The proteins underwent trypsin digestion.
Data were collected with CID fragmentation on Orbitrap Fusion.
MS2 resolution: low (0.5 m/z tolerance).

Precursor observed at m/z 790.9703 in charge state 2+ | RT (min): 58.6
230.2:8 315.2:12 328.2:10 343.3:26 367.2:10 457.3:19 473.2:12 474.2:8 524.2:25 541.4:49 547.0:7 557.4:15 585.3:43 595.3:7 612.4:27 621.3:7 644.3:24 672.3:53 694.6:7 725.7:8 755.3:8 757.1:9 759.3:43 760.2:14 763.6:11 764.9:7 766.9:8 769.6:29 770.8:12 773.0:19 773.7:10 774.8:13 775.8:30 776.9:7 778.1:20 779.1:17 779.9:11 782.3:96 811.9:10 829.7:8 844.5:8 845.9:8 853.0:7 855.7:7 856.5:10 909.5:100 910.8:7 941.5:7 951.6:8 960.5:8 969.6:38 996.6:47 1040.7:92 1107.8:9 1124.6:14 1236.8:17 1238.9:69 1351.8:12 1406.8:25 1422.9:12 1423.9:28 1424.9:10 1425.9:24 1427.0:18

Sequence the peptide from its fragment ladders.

Precursor m/z 790.9703 at 2+ works out to 1579.926 Da neutral mass.

y ions: C-terminus first, starting mass water plus a proton (19.018):
y ion 541.4: +522.4 = residues left unassigned
y ion 612.4: +71.0 = A
y ion 725.7: +113.3 = L/I
y ion 909.5: +183.8 = a gap, perhaps A + L/I, or P + S
y ion 996.6: +87.1 = S
y ion 1124.6: +128.0 = Q
y ion 1238.9: +114.3 = N
Last y -> MH+ (whole peptide): 342.0 = L/I with the terminal +229.16

b series, reading in from the N-terminus, initial value a proton (1.007):
b1 343.3: +342.3 = L/I with the terminal +229.16
b2 457.3: +114.0 = N
b3 585.3: +128.0 = Q
b4 672.3: +87.0 = S
b5 769.6: +97.3 = P
b6 856.5: +86.9 = S
b7 969.6: +113.1 = L/I
b8 1040.7: +71.1 = A
b10 1236.8: +196.1 = a gap, perhaps P + V
b ion 1406.8: +170.0 = a gap, perhaps A + V, or G + L/I
End of the b ladder to MH+ - H2O: 156.1 = R

Partial sequence: [+229.1629]-LNQSPSLA[gap 196.1][gap 170.0]R. L is written for L/I.

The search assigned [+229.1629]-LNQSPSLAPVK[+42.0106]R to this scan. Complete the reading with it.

196.1 Da is PV, whose residues add up to 196.121.
170.0 Da is K[+42.0106], whose residues add up to 170.106.
Calculated mass 1579.925 Da; observed 1579.926 Da.

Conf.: confident
Assigned peaks:
909.5	y8
782.3	precursor-H2O²⁺
1040.7	b8
1238.9	y11
672.3	b4
541.4	y4
996.6	y9
585.3	b3
969.6	b7
769.6	b5
612.4	y5
343.3	b1
1406.8	b11
457.3	b2
1236.8	b10
557.4	a3
1124.6	y10
315.2	a1
770.8	b5 M+1
856.5	b6
951.6	b7-H2O
725.7	y6
941.5	a7
595.3	y5-NH3